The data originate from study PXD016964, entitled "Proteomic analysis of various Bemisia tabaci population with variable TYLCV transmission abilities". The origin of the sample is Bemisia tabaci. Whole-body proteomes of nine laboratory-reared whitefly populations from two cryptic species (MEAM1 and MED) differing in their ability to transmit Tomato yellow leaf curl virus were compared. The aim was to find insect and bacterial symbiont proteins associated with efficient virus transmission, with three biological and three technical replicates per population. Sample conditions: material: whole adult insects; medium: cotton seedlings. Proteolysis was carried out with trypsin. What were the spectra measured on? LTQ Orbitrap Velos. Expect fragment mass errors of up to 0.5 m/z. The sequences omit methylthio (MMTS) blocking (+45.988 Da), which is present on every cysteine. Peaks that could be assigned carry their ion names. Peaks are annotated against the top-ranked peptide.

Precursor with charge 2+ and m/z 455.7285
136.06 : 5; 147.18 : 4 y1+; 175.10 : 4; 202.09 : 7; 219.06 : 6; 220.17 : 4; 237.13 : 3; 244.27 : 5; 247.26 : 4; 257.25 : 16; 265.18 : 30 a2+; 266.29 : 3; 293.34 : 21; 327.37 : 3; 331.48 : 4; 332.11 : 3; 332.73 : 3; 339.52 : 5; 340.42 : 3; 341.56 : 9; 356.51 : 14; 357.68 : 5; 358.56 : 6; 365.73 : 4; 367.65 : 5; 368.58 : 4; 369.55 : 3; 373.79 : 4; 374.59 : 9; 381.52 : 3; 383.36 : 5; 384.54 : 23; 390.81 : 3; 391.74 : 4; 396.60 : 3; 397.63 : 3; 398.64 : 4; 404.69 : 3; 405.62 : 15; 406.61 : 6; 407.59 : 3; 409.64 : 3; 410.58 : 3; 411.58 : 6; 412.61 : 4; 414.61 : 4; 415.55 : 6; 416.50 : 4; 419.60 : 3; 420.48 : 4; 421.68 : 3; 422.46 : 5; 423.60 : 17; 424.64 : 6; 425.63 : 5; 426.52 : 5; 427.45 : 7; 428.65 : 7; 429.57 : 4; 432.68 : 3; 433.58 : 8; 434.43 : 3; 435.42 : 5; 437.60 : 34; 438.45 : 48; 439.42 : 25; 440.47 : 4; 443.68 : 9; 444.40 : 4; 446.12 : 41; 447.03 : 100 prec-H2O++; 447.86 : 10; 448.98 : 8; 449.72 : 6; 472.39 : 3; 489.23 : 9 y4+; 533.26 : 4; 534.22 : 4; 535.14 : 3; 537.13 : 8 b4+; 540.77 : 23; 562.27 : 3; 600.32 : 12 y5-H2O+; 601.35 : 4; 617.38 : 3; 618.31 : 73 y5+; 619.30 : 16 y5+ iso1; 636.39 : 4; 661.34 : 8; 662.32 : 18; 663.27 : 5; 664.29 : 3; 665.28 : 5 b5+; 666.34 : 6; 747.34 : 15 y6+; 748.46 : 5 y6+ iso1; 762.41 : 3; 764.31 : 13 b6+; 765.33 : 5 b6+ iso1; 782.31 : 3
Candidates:
#1 YEEDKVK	secure
PTMs: none
Matched intensity: 32%
Bonds covered: 6 of 6